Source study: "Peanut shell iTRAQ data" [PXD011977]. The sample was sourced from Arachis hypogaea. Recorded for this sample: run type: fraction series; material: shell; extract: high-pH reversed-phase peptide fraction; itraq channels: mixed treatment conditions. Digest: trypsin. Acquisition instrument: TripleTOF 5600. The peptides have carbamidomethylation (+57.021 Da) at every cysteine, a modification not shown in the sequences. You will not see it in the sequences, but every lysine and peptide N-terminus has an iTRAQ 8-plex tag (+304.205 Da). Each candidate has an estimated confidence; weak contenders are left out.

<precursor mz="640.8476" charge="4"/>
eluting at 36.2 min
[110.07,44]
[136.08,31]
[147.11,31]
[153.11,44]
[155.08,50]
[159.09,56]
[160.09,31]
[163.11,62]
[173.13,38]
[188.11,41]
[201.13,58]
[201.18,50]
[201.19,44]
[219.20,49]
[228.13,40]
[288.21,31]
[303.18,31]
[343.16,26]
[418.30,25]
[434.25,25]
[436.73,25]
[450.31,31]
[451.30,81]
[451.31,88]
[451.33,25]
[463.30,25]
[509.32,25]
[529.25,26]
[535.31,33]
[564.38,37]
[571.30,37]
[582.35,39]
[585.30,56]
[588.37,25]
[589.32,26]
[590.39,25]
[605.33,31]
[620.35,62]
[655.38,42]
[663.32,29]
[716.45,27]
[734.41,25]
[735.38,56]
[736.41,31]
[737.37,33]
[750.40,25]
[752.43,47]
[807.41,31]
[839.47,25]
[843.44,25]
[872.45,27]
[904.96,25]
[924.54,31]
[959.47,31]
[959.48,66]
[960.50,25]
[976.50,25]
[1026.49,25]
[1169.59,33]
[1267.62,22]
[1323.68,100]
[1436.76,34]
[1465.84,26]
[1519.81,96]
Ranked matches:
1. SLDDHSPLPGITVGDIGMK	99%
Mods: only the fixed ones
Elemental formula: C98[13C]14H186N28[15N]2O35S
Precursor error: -8.4 ppm
Share of listed intensity explained: 32%
Cleavages seen: 11 of 18
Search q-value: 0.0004
Protein match: Acyl-coenzyme A oxidase (Ahy_Scaffold1g107098, A0A444WUN4)
Taxon: Arachis hypogaea
Precursor neutral mass: 2559.361 Da
Peak annotations: 110.07 (immonium H), 343.16 (int. GDIG), 434.25 (y_5^2), 436.73 (b_5^2), 451.31 (y_1), 582.35 (y_2), 585.30 (b_8^2), 620.35 (b_3), 735.38 (b_4), 872.45 (b_5), 904.96 (b_15^2), 959.48 (b_6), 1169.59 (b_8), 1323.68 (b_10), 1436.76 (b_11), 1519.81 (b_12-H2O)